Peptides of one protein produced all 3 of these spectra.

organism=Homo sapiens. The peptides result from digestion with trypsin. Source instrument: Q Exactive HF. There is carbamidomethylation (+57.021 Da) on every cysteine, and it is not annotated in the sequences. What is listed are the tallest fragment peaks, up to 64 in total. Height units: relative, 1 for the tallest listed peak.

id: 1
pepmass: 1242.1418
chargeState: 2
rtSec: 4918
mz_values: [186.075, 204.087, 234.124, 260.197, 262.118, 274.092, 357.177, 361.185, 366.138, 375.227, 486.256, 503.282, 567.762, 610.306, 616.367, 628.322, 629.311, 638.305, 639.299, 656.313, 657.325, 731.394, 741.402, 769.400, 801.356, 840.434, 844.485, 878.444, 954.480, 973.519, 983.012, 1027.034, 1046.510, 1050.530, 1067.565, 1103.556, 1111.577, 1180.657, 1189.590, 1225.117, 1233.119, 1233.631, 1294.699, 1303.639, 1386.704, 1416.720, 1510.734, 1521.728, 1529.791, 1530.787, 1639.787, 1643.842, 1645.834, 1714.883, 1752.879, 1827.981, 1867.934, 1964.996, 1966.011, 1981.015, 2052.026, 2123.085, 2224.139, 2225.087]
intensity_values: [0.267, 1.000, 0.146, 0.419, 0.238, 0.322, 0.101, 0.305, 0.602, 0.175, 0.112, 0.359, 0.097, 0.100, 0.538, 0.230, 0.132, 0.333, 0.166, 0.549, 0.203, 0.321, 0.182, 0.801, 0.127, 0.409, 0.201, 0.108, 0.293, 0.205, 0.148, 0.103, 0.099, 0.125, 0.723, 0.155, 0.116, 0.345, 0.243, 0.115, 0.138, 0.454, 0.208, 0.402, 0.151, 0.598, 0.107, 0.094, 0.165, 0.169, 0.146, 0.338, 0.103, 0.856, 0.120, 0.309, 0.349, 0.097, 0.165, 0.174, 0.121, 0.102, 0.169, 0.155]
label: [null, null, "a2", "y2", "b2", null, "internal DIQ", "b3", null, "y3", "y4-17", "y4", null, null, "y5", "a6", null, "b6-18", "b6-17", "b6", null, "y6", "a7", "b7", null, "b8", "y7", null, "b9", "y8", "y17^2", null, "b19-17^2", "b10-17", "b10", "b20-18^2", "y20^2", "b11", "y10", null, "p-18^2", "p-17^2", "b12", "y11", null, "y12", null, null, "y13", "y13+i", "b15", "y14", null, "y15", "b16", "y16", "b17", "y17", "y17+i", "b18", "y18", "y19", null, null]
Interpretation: NFVASHIANILNSEELDIQDLK, near certain

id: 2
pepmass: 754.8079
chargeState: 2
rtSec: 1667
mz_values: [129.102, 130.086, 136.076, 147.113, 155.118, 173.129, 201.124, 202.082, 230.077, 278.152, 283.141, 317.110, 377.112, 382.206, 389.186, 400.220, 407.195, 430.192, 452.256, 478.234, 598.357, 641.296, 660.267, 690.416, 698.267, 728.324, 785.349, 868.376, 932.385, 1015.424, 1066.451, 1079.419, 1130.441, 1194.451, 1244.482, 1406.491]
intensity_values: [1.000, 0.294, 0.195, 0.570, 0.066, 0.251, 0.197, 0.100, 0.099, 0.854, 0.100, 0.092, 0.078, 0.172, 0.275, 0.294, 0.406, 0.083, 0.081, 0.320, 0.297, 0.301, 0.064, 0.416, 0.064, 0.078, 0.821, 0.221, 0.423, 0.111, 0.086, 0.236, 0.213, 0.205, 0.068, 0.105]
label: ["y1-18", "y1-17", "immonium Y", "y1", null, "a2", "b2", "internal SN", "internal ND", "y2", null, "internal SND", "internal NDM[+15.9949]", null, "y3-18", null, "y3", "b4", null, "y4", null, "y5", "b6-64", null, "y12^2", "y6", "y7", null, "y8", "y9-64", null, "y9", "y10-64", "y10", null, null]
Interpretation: LSNDM[+15.9949]M[+15.9949]GSYAEMK, near certain

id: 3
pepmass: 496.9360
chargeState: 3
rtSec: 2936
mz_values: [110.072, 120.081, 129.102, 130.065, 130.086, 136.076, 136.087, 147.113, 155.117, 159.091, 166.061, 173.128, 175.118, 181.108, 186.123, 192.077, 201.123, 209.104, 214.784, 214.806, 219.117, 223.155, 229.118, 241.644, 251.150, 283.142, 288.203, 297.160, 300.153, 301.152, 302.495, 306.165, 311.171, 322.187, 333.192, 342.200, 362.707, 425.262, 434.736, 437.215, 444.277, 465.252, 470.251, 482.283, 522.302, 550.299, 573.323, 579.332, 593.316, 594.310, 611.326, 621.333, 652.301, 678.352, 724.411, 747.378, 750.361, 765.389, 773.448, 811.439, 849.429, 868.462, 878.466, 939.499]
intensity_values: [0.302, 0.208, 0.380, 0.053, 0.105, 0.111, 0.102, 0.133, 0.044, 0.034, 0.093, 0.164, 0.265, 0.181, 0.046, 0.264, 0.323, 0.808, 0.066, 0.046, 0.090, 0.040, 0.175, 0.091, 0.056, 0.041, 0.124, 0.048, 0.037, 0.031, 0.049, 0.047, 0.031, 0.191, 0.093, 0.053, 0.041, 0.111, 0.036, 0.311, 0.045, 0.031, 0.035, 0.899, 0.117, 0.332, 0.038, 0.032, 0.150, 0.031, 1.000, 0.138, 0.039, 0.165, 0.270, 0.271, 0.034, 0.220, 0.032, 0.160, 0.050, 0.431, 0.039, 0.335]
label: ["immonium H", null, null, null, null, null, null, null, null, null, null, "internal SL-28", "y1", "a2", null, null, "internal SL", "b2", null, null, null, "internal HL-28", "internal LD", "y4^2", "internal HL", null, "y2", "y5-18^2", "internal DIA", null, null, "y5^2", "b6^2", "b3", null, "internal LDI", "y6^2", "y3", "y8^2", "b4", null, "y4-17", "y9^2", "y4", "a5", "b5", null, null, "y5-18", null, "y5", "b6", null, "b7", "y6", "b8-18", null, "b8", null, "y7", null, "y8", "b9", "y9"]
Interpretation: AHLDIAGSLEGHLR, near certain

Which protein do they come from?
Apolipoprotein B-100 (APOB, P04114).